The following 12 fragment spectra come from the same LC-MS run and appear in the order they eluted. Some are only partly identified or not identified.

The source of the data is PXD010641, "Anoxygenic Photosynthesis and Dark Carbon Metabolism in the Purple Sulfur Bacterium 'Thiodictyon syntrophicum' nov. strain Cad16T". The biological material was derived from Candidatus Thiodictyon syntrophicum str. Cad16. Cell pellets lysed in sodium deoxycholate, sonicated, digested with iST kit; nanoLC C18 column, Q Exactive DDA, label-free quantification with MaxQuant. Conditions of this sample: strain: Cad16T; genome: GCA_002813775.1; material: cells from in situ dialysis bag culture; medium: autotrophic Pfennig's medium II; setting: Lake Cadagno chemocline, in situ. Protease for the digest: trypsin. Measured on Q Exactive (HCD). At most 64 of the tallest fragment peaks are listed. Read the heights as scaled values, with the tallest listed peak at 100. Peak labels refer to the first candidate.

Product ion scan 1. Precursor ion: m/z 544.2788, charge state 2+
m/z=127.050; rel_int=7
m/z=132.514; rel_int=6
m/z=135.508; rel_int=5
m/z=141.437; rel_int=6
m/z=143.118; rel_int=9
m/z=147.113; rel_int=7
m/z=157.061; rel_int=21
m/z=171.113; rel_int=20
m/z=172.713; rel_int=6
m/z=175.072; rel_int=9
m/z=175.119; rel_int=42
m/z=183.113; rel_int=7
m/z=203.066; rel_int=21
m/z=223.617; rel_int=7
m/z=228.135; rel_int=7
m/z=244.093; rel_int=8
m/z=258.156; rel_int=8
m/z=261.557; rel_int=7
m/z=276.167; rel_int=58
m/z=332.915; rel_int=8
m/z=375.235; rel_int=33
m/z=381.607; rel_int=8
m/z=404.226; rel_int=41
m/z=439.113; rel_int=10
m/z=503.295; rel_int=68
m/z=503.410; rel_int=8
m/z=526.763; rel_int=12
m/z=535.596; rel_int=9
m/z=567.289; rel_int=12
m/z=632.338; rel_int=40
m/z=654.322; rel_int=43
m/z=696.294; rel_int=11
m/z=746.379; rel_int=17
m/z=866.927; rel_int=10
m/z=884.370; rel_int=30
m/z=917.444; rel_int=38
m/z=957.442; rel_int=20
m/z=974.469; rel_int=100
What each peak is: y9 at 974.469 | y2 at 276.167 | y1 at 175.119 | y8 at 917.444 | y9-NH3 at 957.442 | b2 at 171.113 | a2 at 143.118 | y2-H2O at 258.156
Likeliest peptide: IGDRDTPGTR
Probability: 0.55
Probably co-isolated: SDDDSYGTAR, charge 2, m/z 543.72; its peaks: b2 at 203.066 | y4 at 404.226 | y5 at 567.289 | y6 at 654.322 | y8 at 884.370

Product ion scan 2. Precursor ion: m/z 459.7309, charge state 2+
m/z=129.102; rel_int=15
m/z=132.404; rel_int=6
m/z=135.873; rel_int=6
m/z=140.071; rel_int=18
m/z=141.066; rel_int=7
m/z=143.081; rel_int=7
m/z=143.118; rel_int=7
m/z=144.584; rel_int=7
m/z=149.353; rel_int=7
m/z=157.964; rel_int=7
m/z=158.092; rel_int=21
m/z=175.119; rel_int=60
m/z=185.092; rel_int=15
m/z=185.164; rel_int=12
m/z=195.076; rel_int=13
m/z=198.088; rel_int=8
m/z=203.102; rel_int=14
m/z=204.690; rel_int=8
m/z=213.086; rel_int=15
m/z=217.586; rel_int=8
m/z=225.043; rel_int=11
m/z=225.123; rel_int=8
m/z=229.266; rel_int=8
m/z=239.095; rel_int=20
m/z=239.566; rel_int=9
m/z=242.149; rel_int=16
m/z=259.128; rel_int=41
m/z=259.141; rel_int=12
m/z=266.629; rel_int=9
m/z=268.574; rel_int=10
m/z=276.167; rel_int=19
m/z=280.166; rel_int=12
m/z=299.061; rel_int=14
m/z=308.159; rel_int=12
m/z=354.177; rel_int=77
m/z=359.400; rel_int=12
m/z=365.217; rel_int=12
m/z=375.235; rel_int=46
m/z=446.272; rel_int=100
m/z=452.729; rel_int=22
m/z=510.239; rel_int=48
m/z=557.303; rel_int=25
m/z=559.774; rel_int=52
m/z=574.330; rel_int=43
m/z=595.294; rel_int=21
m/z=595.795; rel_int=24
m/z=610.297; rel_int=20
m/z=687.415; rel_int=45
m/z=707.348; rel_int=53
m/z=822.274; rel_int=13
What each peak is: no assignments
Likeliest peptide: no confident match

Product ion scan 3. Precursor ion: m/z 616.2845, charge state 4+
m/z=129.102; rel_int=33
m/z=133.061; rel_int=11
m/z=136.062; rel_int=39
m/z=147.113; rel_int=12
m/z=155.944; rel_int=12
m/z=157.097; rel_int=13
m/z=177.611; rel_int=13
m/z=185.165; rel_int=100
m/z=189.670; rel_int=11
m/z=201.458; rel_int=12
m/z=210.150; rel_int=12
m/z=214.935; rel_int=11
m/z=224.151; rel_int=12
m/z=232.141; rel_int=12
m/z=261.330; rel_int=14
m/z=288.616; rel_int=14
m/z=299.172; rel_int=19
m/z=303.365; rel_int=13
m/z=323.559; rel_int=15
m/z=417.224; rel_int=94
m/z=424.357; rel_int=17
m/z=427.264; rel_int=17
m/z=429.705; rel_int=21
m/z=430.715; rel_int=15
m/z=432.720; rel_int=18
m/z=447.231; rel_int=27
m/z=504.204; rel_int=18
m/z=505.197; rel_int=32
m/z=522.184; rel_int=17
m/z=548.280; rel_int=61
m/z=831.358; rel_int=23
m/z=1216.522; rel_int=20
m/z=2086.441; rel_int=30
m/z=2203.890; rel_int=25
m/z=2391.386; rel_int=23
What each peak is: no assignments
Likeliest peptide: not identified

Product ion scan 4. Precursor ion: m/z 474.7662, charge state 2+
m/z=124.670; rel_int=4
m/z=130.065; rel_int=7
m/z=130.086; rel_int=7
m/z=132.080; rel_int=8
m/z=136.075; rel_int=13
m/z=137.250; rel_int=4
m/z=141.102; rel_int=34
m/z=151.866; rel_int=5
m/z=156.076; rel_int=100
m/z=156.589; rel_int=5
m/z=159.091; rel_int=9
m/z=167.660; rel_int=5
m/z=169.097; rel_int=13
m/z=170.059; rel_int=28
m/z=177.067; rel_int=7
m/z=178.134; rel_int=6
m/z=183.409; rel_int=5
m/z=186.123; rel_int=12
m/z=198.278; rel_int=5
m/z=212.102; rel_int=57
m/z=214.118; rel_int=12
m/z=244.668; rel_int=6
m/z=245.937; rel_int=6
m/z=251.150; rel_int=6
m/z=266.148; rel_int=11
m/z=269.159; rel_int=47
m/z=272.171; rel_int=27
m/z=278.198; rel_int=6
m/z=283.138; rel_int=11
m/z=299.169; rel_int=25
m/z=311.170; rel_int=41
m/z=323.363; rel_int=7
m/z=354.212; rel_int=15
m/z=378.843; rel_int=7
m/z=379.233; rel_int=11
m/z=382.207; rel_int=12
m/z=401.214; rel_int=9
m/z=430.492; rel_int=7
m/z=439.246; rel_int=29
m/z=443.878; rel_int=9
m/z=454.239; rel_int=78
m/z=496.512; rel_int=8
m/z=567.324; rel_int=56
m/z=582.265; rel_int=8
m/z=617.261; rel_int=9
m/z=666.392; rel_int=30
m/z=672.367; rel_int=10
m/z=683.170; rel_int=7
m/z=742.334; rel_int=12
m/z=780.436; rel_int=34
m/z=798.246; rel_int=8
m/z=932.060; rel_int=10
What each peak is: no assignments
Likeliest peptide: no peptide assigned

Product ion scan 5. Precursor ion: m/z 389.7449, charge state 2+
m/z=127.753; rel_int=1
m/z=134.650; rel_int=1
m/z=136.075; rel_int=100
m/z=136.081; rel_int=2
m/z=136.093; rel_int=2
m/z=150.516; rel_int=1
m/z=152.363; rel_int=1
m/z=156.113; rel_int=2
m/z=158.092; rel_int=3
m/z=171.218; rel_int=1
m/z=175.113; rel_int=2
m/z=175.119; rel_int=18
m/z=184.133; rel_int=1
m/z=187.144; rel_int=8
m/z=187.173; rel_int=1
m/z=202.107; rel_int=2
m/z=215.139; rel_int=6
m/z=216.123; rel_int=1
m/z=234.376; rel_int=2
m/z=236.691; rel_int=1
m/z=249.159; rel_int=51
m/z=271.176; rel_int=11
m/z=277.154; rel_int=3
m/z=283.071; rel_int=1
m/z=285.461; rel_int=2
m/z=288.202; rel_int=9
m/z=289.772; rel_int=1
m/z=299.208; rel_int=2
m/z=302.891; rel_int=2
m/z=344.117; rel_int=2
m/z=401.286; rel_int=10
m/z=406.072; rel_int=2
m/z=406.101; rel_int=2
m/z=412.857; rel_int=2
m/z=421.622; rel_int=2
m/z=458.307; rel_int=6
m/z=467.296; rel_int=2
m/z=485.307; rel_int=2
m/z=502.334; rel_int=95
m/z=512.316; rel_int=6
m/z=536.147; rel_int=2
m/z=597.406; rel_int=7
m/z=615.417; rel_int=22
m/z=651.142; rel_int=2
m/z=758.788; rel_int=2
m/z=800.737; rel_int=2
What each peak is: no assignments
Likeliest peptide: no peptide assigned

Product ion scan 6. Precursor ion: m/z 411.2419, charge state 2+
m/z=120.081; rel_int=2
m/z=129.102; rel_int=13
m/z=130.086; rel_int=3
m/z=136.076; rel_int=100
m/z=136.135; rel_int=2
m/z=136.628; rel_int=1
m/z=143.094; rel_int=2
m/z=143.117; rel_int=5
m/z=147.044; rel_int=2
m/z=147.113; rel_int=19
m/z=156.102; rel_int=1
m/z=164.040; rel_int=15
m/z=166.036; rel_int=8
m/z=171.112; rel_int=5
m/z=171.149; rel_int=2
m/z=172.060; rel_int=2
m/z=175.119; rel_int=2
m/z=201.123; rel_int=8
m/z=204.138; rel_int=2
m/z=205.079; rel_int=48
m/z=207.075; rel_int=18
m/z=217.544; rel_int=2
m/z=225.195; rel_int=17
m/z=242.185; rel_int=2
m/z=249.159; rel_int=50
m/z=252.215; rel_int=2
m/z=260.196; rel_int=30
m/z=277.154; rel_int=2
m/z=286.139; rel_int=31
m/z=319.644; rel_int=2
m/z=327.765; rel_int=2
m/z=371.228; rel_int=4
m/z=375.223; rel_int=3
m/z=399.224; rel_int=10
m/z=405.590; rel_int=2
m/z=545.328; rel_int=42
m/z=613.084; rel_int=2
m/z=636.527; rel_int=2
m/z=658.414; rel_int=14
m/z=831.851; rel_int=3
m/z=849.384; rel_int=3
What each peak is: immonium Y at 136.076 | a2 at 249.159 | y5 at 545.328 | int(GLD) at 286.139 | y2 at 260.196 | y1 at 147.113 | y6 at 658.414 | y1-H2O at 129.102 | int(LGLD) at 399.224 | int(LG) at 171.112 | int(LG-CO) at 143.117 | y3 at 375.223 | y1-NH3 at 130.086 | y2-H2O at 242.185 | b2 at 277.154
Likeliest peptide: YLGLDIK
Probability: 0.85
PTMs: none
Elemental formula: C39H64N8O11
Calculated mass: 820.4695 Da
Cleavages seen: 5 of 6
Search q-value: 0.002

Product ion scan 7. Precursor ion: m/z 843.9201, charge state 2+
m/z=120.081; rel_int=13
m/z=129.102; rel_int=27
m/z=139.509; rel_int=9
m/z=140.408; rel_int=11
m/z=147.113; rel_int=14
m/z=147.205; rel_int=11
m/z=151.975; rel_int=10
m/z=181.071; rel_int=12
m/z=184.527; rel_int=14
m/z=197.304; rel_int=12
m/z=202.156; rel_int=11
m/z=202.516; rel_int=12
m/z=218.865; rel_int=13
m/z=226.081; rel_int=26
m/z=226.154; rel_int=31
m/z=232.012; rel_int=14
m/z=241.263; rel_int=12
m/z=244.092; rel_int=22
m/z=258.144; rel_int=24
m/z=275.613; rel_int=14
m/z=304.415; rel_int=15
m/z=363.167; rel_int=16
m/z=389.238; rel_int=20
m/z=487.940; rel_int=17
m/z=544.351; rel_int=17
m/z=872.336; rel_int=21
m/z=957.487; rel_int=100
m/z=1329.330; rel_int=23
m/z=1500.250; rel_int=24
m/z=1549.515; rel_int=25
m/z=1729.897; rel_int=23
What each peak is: y9 at 957.487 | y1-H2O at 129.102 | b2-H2O at 226.081 | y2-H2O at 258.144 | b2 at 244.092 | y3 at 389.238 | a3 at 363.167 | y1 at 147.113 | immonium F at 120.081
Likeliest peptide: [+42.0106]-SNFNPKPEGDGLLEK
Probability: 0.85
PTMs: acetylation on the N-terminus
Elemental formula: C74H115N19O26
Calculated mass: 1685.8261 Da
Cleavages seen: 4 of 14
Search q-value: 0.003

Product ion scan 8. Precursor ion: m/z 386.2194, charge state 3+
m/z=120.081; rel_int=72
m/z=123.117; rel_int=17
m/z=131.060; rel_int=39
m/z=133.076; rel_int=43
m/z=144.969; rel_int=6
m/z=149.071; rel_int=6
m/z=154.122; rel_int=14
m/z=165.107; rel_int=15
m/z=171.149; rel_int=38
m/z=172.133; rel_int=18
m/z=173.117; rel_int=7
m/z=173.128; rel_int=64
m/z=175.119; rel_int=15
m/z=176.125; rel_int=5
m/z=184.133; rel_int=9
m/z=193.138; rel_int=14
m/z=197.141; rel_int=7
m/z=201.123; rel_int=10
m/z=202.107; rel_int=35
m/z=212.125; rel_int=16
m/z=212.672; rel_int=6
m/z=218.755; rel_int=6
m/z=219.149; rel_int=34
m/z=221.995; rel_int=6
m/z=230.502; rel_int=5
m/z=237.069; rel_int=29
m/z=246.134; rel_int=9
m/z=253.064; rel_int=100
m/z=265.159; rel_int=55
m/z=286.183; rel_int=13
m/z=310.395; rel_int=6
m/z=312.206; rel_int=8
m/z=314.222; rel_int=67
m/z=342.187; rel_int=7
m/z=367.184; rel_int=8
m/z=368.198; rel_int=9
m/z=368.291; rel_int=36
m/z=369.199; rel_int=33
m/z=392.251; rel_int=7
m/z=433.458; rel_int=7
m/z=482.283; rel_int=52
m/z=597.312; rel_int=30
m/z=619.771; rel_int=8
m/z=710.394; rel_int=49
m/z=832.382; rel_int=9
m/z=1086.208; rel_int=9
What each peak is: immonium F at 120.081 | y4 at 482.283 | y6 at 710.394 | a2 at 219.149 | y3 at 369.199 | y5 at 597.312 | y1 at 175.119
Likeliest peptide: FVSILDIGHR
Probability: 0.85
PTMs: none
Elemental formula: C53H85N15O14
Calculated mass: 1155.6400 Da
Cleavages seen: 5 of 9
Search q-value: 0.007

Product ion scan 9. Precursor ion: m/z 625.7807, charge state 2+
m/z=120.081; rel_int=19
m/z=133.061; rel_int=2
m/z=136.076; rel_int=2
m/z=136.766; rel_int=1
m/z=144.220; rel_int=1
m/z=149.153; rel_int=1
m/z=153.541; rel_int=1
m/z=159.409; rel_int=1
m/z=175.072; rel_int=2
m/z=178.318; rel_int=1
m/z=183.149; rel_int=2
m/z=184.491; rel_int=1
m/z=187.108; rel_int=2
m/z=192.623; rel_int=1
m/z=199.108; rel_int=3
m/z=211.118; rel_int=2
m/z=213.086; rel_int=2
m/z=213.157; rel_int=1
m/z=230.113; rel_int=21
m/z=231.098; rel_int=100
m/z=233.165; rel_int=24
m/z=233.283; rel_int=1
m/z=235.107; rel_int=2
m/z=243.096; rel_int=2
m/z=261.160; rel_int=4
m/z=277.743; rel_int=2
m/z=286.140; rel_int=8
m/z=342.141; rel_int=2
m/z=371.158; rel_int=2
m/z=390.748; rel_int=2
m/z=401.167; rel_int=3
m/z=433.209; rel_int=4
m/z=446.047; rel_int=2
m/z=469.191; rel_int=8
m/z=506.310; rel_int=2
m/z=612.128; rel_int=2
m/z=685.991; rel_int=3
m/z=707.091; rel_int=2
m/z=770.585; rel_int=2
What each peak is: no assignments
Likeliest peptide: no peptide assigned

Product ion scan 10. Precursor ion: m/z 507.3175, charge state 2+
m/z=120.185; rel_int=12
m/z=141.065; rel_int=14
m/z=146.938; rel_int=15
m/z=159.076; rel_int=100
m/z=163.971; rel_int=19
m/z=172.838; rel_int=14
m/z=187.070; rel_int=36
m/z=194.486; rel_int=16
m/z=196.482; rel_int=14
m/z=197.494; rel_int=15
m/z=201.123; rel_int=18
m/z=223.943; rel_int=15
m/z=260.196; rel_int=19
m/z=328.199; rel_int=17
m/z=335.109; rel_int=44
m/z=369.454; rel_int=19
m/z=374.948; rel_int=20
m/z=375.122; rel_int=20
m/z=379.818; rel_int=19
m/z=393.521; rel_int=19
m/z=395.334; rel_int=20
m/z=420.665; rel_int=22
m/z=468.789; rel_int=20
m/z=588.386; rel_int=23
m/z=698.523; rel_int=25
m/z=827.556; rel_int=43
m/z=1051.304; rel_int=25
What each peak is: a2 at 159.076 | y7 at 827.556 | b2 at 187.070 | y6 at 698.523 | y2 at 260.196
Likeliest peptide: DAEVLLLIK
Probability: 0.45

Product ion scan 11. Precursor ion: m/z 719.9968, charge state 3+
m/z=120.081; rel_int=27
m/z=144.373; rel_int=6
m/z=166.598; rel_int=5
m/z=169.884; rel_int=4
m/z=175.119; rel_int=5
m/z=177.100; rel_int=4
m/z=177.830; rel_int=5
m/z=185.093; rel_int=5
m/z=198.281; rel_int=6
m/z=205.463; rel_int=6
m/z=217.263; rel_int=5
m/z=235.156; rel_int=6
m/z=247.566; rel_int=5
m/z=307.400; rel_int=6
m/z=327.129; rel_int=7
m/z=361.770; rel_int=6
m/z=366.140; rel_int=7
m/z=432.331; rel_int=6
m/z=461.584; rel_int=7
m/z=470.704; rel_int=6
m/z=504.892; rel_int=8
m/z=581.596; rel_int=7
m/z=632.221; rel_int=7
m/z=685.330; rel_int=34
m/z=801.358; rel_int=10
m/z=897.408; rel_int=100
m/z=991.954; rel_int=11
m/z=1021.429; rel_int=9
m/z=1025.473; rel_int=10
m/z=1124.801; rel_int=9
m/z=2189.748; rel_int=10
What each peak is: y7 at 897.408 | y5 at 685.330 | immonium F at 120.081 | y8 at 1025.473 | int(PGGD) at 327.129 | y1 at 175.119
Likeliest peptide: GAFGPGGDMMVLQPDSEFFR
Probability: 0.60

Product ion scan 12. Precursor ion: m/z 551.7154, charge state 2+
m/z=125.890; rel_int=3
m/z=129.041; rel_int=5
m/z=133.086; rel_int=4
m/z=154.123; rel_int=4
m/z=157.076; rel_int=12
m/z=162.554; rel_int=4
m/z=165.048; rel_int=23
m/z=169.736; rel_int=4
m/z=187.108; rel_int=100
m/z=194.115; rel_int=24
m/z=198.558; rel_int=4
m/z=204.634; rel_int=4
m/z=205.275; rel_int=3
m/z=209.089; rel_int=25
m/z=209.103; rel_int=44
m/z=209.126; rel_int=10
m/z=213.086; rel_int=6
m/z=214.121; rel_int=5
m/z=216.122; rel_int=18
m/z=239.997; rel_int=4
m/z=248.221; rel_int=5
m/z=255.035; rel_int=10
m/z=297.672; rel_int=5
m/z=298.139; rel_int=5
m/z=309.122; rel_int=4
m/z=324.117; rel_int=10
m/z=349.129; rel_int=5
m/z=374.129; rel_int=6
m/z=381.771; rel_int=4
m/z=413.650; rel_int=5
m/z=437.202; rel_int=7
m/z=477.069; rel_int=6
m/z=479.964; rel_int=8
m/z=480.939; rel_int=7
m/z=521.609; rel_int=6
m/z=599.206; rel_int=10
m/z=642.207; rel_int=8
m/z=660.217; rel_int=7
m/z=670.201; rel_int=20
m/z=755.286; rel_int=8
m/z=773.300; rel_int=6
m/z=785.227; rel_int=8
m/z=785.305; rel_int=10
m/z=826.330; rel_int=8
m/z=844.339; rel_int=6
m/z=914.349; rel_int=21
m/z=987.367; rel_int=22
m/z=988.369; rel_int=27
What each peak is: no assignments
Likeliest peptide: no confident match